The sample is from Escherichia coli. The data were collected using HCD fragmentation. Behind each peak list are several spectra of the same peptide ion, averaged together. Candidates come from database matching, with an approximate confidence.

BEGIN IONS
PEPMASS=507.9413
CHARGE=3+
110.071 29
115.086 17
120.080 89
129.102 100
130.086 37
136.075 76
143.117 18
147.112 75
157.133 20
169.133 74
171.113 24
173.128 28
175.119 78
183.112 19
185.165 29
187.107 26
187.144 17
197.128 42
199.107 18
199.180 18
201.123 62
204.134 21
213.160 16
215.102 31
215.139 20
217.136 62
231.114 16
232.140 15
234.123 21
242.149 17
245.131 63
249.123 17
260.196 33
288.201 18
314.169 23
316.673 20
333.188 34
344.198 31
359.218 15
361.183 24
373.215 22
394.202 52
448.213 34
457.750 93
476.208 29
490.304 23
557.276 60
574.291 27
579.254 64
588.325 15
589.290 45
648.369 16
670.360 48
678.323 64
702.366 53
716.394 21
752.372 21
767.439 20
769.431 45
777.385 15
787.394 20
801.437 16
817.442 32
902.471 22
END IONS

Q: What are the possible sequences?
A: KKYDIPVVMDSAR [firm, 99%]

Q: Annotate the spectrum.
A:
ion	m/z
b2++	129.102
y1	175.119
immonium Y	136.075
y6	678.323
y5	579.254
y4	448.213
y3	333.188
b6++	373.215
b5	648.369
y7	777.385

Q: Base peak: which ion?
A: That peak, m/z 129.102, is b2++: the first 2 residues (KK), charge 2+.

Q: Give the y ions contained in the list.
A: y1, y3, y4, y5, y6 and y7.

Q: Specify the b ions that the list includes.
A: b2, b5 and b6.

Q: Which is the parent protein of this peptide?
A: Tryptophanase (tnaA, P0A853), residues 218 to 230.